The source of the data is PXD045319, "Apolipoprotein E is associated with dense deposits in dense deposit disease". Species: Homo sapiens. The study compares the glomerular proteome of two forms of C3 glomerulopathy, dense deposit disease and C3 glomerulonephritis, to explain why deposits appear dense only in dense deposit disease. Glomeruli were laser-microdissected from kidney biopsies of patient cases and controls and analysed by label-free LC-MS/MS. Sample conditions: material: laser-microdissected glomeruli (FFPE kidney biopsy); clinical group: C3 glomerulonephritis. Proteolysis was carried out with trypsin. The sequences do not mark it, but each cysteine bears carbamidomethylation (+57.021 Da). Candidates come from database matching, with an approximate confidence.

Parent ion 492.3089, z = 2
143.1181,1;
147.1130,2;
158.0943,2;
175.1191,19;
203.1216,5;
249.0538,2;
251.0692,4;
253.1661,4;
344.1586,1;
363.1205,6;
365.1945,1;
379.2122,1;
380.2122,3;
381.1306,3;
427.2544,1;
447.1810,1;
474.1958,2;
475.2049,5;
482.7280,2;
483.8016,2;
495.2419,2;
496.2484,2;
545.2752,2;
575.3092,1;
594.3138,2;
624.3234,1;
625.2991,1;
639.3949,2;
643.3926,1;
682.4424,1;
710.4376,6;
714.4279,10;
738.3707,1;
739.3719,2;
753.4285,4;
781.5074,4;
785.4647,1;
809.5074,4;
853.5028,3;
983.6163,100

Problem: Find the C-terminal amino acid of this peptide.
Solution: The residue is arginine (R).

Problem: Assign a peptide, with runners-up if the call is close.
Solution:
* IRAALNAVR [firm]

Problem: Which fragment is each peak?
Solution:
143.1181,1 unknown;
147.1130,2 unknown;
158.0943,2 y1-NH3;
175.1191,19 y1;
203.1216,5 unknown;
249.0538,2 unknown;
251.0692,4 unknown;
253.1661,4 b2-NH3;
344.1586,1 unknown;
363.1205,6 unknown;
365.1945,1 unknown;
379.2122,1 unknown;
380.2122,3 unknown;
381.1306,3 unknown;
427.2544,1 y8-NH3++;
447.1810,1 unknown;
474.1958,2 unknown;
475.2049,5 unknown;
482.7280,2 unknown;
483.8016,2 precursor-NH3++;
495.2419,2 unknown;
496.2484,2 unknown;
545.2752,2 unknown;
575.3092,1 unknown;
594.3138,2 unknown;
624.3234,1 unknown;
625.2991,1 unknown;
639.3949,2 b6;
643.3926,1 y6;
682.4424,1 a7;
710.4376,6 b7;
714.4279,10 y7;
738.3707,1 unknown;
739.3719,2 unknown;
753.4285,4 unknown;
781.5074,4 a8;
785.4647,1 unknown;
809.5074,4 b8;
853.5028,3 y8-NH3;
983.6163,100 precursor

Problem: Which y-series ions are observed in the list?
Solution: y1, y6 and y7.

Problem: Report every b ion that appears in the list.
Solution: b6, b7 and b8.